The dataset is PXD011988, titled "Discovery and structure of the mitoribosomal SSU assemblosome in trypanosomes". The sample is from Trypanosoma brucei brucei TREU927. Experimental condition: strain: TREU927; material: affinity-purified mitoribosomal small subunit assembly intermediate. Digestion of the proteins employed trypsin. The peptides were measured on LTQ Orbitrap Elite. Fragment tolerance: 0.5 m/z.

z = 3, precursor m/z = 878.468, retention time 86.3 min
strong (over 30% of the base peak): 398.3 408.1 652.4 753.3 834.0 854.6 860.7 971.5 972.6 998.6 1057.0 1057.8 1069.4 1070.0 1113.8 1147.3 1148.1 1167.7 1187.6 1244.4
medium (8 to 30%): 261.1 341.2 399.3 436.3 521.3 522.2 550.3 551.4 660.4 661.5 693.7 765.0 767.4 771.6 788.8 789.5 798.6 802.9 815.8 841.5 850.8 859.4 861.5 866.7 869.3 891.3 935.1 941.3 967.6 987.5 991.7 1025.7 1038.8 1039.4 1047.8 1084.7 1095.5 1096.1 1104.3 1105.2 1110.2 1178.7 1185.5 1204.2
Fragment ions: 1113.8 [b21^2], 408.1 [y3], 1244.4 [b23^2], 753.3 [y6], 398.3 [b4], 854.6 [y7], 1167.7 [y10], 834.0 [b16^2], 1057.0 [b20^2], 652.4 [y5], 1038.8 [y9], 521.3 [y4], 967.6 [y8], 798.6 [b15^2], 941.3 [b18^2], 991.7 [b19^2], 789.5 [b15-18^2], 261.1 [y2 or y4^2], 850.8 [b8]
Proposed sequence: SGRPLLIIADDVESEALTTMIFNK, very high, 99%
Theoretical neutral mass: 2632.3782 Da; Bonds covered: 11 of 23; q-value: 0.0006; Organism: Trypanosoma brucei; Precursor neutral mass: 2632.382 Da; Stretches of unproven order: S1-P4, A9-S14, F22-N23